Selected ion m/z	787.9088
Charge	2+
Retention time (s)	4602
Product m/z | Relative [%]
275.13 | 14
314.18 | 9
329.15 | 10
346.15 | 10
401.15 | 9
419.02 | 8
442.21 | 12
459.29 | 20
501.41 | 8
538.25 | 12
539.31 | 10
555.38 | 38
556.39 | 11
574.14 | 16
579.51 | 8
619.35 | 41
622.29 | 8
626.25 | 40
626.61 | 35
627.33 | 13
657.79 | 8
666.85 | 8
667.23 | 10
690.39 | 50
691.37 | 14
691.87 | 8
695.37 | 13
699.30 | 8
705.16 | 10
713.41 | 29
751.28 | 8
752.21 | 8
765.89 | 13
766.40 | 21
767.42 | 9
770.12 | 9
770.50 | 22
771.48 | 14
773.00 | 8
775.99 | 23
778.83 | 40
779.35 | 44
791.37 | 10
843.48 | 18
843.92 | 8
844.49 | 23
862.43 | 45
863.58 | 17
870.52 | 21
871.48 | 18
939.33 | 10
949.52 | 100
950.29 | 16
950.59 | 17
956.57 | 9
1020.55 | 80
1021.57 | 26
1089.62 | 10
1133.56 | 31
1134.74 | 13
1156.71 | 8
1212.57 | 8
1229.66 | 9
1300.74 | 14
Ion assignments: 275.13 y2 | 346.15 y3 | 459.29 y4 | 619.35 y5 | 690.39 y6 | 791.37 y7 | 862.43 y8 | 949.52 y9 | 1020.55 y10 | 1133.56 y11 | 666.85 y13^2 | 314.18 b3 | 442.21 b4 | 555.38 b5 | 626.25 b6 | 713.41 b7 | 956.57 b10 | 1229.66 b12 | 1300.74 b13 | 844.49 y8-18 | 538.25 b5-17 | 695.37 b7-18 | 766.40 b8-18 | 1212.57 b12-17 | 779.35 precursor-18^2 | 556.39 b5 isotope | 691.37 y6 isotope | 863.58 y8 isotope | 1021.57 y10 isotope | 1134.74 y11 isotope
Peptide call: LEAQLASATAC(+57.02)LAQK (99%)
Chemical formula: C66H115N19O23S; Calculated mass: 1573.8134 Da; Explained intensity: 63%; Bonds covered: 12 of 14; Protein: Uncharacterized protein (AB1Y20_022196, A0AB34JHP2); Observed mass: 1573.803 Da; Residues the ladder does not order: L1-E2, Q14-K15

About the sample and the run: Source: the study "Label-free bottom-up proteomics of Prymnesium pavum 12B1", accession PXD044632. The sample under study is from Prymnesium parvum. Enzymatic digestion was performed using trypsin. MS instrument: Orbitrap Fusion | fragmentation: CID. Fragment masses are of low resolution, good to about 0.5 m/z.